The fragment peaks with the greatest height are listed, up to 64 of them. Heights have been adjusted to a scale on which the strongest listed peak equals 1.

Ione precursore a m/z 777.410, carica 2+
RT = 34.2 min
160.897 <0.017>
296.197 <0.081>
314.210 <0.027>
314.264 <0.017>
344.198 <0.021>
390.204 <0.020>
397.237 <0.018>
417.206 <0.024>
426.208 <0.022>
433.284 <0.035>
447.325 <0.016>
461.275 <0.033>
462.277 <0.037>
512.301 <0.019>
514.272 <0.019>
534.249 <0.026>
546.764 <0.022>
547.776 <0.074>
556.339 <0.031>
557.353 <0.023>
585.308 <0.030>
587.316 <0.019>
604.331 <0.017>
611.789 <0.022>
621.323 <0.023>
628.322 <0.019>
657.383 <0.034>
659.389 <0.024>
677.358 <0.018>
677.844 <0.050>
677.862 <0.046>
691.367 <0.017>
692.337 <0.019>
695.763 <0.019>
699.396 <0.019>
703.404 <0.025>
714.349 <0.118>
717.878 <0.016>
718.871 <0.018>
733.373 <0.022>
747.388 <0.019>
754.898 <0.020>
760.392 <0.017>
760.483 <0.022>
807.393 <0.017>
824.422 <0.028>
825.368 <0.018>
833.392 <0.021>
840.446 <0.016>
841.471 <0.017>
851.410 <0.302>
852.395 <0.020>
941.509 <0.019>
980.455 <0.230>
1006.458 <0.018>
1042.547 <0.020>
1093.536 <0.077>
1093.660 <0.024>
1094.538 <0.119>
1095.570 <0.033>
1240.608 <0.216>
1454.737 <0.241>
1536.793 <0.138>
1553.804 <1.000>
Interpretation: VTLFLEHEATTHR [firm, 99%]
Mods: none
Formula: C69H108N20O21
Calculated mass: 1552.7998 Da
Intensity explained: 66%
Residues the ladder does not order: T2-L3, T10-R13
Marked peaks: 296.197 b3-H2O, 314.210 b3, 390.204 internal-FLE, 417.206 y7-H2O++, 426.208 y7++, 461.275 b4, 514.272 y4, 585.308 y5, 703.404 b6, 714.349 y6, 718.871 y12-H2O++, 833.392 y7-H2O, 851.410 y7, 980.455 y8, 1093.536 y9, 1240.608 y10, 1454.737 y12, 1553.804 precursor

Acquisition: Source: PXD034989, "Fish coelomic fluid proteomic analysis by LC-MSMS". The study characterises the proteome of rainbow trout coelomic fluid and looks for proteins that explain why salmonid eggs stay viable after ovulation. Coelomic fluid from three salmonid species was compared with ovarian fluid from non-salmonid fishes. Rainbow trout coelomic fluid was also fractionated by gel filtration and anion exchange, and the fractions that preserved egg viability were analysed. Digestion protease: trypsin. The mass spectrometer was timsTOF Pro.